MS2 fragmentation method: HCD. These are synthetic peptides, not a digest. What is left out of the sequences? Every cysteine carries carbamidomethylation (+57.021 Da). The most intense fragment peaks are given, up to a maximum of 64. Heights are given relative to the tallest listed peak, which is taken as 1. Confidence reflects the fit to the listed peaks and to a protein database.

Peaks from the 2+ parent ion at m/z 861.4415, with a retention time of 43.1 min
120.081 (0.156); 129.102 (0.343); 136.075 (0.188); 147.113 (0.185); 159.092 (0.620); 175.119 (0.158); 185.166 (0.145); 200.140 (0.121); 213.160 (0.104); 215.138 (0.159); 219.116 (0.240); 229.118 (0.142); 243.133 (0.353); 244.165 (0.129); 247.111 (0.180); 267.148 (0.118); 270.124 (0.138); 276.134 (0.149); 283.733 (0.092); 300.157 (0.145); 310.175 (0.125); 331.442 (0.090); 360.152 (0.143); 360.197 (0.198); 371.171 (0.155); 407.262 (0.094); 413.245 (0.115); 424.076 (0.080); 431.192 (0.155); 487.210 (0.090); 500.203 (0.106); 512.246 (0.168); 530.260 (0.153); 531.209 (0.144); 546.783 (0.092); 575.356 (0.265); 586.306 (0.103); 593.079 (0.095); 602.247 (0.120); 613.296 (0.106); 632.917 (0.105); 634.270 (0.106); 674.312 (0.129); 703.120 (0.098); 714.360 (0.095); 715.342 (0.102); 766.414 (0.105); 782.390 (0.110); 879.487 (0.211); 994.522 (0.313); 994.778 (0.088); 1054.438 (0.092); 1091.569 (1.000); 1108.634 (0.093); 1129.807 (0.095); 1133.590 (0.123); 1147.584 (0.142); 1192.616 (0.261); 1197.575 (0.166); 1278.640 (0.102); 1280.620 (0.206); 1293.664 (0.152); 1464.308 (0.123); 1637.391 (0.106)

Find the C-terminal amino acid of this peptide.
Lysine, symbol K.

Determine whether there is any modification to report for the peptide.
No, none to report.

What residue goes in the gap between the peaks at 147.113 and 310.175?
The peaks are 163.062 apart, matching tyrosine (Y) with residue mass 163.063.

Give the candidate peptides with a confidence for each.
IEWTTPDLGQSALYK
Probability: 0.99

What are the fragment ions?
147.113: y(1)
310.175: y(2)
766.414: y(7)
879.487: y(8)
994.522: y(9)
1091.569: y(10)
1192.616: y(11)
1293.664: y(12)
243.133: b(2)
530.260: b(4)
129.102: y(1)-H2O
512.246: b(4)-H2O
613.296: b(5)-H2O
215.138: a(2)
300.157: int(TTP)
136.075: Y immonium
159.092: W immonium

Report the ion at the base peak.
m/z 1091.569 is labelled y(10), which refers to the last 10 residues (PDLGQSALYK), charge 1+.